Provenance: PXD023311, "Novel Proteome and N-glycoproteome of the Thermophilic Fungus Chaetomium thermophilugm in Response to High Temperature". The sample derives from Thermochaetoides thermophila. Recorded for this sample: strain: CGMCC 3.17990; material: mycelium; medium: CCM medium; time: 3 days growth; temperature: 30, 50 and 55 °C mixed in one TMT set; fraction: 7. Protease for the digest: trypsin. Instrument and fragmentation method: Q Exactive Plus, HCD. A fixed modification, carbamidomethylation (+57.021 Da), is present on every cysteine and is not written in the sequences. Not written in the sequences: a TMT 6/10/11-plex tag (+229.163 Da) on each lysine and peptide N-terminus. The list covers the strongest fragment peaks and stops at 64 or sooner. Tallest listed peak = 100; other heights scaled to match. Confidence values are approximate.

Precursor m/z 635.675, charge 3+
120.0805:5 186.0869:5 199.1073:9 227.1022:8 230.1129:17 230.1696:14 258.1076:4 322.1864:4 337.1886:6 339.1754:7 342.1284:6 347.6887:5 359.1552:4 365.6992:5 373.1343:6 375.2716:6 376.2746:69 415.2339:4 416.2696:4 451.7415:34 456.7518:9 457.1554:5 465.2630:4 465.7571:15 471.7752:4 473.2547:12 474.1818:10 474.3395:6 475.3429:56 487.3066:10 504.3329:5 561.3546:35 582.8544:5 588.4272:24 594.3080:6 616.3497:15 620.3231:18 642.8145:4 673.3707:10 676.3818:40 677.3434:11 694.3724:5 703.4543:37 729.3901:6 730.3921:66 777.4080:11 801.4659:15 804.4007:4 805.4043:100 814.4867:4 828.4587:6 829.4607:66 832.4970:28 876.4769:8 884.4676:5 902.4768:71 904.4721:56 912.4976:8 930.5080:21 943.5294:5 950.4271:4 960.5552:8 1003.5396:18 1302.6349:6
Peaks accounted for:
* 376.27 = y1 +K
* 504.33 = y2 +Q
* 561.35 = y3 +G
* 676.38 = y4 +N[Deamidated]
* 902.48 = y6 +PE
* 451.74 = y6^2
* 473.25 = b2 +NE
* 620.32 = b3 +F
* 677.34 = b4 +G
* 805.40 = b5 +Q
* 904.47 = b6 +V
* 1003.54 = b7 +V
* 487.31 = y2-NH3
* 884.47 = y6-H2O
* 777.41 = a5
* 876.48 = a6
* 186.09 = int(GQ)
* 199.11 = int(PE-CO)
* 227.10 = int(PE)
* 342.13 = int(PEN[Deamidated])
* 120.08 = imm F
* 230.17 = tag ion
Sequences that fit:
1) NEFGQVVPEN[Deamidated]GQK: confident
Modified residues: deamidation on N10; Chemical formula: C78[13C]8H135N19[15N]2O27; Calculated mass: 1904.0045 Da; Matched intensity: 51%; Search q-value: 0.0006; Source protein: Beta-xylanase (CTHT_0050050, G0SBF1); Location: 56-68; Order not shown by the fragments: N1-E2, P8-E9